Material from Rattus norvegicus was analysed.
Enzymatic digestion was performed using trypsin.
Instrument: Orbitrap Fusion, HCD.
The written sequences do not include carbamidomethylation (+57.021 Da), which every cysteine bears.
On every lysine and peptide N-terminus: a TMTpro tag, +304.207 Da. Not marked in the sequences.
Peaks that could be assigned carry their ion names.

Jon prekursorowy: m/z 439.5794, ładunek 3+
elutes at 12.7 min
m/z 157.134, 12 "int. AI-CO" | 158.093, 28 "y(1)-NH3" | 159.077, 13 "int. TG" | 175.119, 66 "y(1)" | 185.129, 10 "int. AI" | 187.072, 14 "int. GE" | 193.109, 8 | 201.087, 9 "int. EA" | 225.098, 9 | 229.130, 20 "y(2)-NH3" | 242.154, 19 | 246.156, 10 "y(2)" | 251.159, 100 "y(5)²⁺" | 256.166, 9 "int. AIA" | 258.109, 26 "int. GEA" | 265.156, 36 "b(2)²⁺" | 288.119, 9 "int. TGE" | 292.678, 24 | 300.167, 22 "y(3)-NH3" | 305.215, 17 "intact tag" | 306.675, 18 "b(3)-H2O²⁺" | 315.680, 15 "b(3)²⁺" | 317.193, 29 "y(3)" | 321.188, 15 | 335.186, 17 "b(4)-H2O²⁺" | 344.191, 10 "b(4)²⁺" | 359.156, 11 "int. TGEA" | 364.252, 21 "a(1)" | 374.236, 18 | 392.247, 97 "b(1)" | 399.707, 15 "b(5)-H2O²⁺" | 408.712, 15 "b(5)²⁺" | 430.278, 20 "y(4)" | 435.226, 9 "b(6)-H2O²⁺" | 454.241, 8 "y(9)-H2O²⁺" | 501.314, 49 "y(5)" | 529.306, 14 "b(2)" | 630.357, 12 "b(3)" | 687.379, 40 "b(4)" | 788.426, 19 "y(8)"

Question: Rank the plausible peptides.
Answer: SHTGEAIAAR
Confidence: very high, 99%
Runners-up: none found

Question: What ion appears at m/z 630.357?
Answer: m/z: 630.357 | Ion: b(3) | Description: the first 3 residues (SHT), charge 1+

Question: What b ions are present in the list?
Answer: b1, b2, b3, b4 and b5.

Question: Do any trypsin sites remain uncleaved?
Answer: Zero missed sites.